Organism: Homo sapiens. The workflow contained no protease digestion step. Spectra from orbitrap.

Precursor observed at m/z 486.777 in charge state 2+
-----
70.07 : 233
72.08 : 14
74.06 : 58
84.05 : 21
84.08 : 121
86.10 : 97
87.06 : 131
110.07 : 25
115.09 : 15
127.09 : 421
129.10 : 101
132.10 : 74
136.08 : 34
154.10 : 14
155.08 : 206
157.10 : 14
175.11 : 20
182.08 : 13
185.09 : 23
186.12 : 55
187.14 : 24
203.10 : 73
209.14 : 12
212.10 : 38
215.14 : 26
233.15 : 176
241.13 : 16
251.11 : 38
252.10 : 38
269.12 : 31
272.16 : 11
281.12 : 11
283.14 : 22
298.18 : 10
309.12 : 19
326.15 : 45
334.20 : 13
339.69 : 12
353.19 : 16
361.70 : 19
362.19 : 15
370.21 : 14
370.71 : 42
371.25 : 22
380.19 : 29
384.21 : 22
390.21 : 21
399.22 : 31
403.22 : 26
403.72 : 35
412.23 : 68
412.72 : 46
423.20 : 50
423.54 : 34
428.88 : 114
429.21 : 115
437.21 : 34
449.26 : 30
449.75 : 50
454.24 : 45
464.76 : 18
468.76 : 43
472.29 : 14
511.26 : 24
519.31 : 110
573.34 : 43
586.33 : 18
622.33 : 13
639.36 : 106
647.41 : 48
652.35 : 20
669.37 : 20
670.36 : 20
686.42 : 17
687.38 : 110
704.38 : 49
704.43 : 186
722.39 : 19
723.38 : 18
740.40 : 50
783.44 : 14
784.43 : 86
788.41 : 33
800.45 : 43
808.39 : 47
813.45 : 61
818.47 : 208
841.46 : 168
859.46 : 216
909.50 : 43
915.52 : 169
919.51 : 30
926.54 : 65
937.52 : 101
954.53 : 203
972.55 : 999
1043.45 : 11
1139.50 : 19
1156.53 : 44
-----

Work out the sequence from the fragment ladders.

The precursor is at m/z 486.777, its charge is 2+, and its neutral mass is 971.539 Da.

Reading from the C-terminal end, the y series starts at water plus a proton (19.018):
y1 132.10: +113.08 = L/I
y2 233.15: +101.05 = T
y3 334.20: +101.05 = T
y5 519.31: +185.11 = perhaps G + K (order unknown)
y6 647.41: +128.10 = K
y7 704.43: +57.02 = G
y8 818.47: +114.04 = N
y9 915.52: +97.05 = P
From the last y ion to the whole peptide (MH+): 57.03 = G

b-ion series, N-terminus onward, starting at 1.007 (a proton):
b2 155.08: +154.07 = perhaps G + P (order unknown)
b3 269.12: +114.04 = N
b4 326.15: +57.03 = G
b5 454.24: +128.09 = K
b6 511.26: +57.02 = G
b7 639.36: +128.10 = K
b8 740.40: +101.04 = T
b9 841.46: +101.06 = T
(MH+ - H2O) less the final b ion: 113.08 = L/I

Peptide: GPNGKGKTTL | calculated mass: 971.540 Da. The masses do not tell L from I, so that choice is not read from the ladders.

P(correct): 99%
Labelled peaks:
y1	132.10
y2	233.15
y3	334.20
y5	519.31
y6	647.41
y7	704.43
y8	818.47
y9	915.52
b2	155.08
b3	269.12
b4	326.15
b5	454.24
b6	511.26
b7	639.36
b8	740.40
b8^2	370.71
b9	841.46
y2-H2O	215.14
y7-H2O	686.42
y9-H2O^2	449.26
y9-NH3^2	449.75
b3-H2O	251.11
b3-NH3	252.10
b4-NH3	309.12
b5-NH3	437.21
b7-NH3	622.33
b8-H2O	722.39
b8-NH3	723.38
b8-H2O^2	361.70
b8-NH3^2	362.19
b9-H2O^2	412.23
b9-NH3^2	412.72
a2	127.09
a3	241.13
a9	813.45
precursor	972.55
internal TT-CO	175.11
internal TT-H2O	185.09
internal GK	186.12
internal TT	203.10
internal PN	212.10
P immonium	70.07
T immonium	74.06
K-NH3 immonium	84.08
L/I immonium	86.10
N immonium	87.06